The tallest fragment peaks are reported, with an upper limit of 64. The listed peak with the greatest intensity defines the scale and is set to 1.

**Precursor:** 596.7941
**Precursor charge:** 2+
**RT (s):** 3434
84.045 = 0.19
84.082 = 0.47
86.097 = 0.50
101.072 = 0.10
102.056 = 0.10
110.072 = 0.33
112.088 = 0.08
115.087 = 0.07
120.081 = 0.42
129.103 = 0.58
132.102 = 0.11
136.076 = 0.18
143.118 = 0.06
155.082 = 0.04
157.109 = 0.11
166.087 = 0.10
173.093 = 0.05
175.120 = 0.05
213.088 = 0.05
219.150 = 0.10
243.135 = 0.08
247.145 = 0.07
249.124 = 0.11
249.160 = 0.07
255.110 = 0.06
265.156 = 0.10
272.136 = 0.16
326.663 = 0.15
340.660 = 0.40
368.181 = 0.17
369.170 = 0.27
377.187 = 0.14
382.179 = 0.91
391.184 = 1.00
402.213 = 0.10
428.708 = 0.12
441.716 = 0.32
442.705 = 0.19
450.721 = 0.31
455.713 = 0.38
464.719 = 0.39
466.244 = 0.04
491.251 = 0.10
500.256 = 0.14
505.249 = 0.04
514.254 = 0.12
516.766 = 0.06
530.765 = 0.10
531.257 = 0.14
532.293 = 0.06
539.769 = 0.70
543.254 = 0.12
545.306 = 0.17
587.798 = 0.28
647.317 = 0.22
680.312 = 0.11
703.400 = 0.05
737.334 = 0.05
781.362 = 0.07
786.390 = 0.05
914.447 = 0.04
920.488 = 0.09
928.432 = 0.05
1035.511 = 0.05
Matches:
1) REQEHTFVF | 99%
Modifications: none; Molecular formula: C54H77N15O16; Theoretical neutral mass: 1191.5673 Da; Precursor mass error: +5.3 ppm
Ions assigned: {"84.045": "E-H2O immonium", "101.072": "Q immonium", "102.056": "E immonium", "110.072": "H immonium", "112.088": "R-NH3 immonium", "120.081": "F immonium", "166.087": "y1+", "247.145": "y2-H2O+", "265.156": "y2+", "340.660": "b5++", "382.179": "b6-H2O++", "391.184": "b6++", "455.713": "b7-H2O++", "464.719": "b7++", "505.249": "b8-H2O++", "514.254": "b8++", "543.254": "b4+", "680.312": "b5+", "781.362": "b6+", "928.432": "b7+"}

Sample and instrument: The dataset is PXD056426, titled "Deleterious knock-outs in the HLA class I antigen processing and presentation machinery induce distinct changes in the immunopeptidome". Sample organism: Homo sapiens. Conditions of this sample: strain: HAP1; material: cultured cells; extract: HLA class I immunopeptides (W6/32 immunoprecipitation). Sample preparation did not include digestion with a protease. Spectra were recorded on Q Exactive HF using HCD fragmentation.